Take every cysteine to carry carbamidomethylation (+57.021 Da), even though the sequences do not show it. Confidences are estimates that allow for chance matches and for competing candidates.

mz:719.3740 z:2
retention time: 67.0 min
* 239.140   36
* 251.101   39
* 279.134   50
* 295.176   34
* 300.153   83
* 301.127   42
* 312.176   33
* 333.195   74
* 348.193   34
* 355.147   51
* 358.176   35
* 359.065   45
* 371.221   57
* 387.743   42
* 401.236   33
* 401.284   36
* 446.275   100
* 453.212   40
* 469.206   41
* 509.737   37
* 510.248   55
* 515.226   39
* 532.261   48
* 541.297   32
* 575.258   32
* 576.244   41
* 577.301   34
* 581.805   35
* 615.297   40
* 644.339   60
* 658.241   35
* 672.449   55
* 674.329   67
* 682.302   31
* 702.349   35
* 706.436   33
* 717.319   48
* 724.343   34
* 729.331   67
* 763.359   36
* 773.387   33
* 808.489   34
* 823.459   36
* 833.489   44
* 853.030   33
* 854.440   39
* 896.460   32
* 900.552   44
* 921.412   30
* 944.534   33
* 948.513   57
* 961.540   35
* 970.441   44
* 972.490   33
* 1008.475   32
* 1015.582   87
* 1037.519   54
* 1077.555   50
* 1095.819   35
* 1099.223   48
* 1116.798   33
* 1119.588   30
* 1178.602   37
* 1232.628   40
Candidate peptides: {"AFGM[+15.9949]DDILLLWK": "90%"}
Modifications: oxidation on M4
Explained intensity: 14%
Cleavages seen: 6 of 11
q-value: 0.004
Explained peaks:
| m/z | ion |
|---|---|
| 446.275 | y3 |
| 1015.582 | y8 |
| 333.195 | y2 |
| 672.449 | y5 |
| 900.552 | y7 |
| 581.805 | y9^2 |

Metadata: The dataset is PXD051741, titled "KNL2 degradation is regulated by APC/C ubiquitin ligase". Species: Arabidopsis thaliana. Recorded for this sample: extract: IgG bead affinity purification, in-gel tryptic digest. The proteins underwent trypsin digestion. The spectra were recorded on maXis.